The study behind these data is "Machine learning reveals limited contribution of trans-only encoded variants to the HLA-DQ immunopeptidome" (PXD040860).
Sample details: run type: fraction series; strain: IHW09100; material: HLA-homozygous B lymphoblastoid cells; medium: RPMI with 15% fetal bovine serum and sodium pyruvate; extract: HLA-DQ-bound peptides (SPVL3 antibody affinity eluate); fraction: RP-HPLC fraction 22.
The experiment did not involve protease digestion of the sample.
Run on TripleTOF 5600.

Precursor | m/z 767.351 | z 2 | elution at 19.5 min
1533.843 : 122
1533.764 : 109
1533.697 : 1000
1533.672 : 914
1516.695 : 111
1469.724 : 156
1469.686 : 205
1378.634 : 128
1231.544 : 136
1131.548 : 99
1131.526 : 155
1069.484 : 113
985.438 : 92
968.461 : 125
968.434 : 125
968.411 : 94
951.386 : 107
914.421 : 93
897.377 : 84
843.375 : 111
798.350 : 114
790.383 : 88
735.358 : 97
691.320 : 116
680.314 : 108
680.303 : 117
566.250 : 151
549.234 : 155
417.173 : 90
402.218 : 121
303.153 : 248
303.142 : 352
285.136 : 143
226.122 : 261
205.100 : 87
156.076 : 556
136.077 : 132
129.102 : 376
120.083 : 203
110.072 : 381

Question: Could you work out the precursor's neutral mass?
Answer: Neutral mass: 1532.687 Da; formula: (m/z − 1.00728) × 2.

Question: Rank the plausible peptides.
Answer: (pyro)-QPDKNNYAAM(ox)VFH
Match confidence: high

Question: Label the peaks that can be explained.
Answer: 156.076 y1, 303.142 y2, 402.218 y3, 549.234 y4, 691.320 y6, 968.434 y8, 566.250 b5, 680.303 b6, 843.375 b7, 914.421 b8, 985.438 b9, 1231.544 b11, 1378.634 b12, 285.136 y2-H2O, 790.383 y7-CH4SO, 951.386 y8-NH3, 897.377 b8-NH3, 968.411 b9-NH3, 1533.672 precursor, 110.072 H immonium, 120.083 F immonium, 136.077 Y immonium

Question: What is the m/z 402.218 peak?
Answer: The peak at m/z 402.218 is assigned to y3, which represents the last 3 residues (VFH), charge 1+.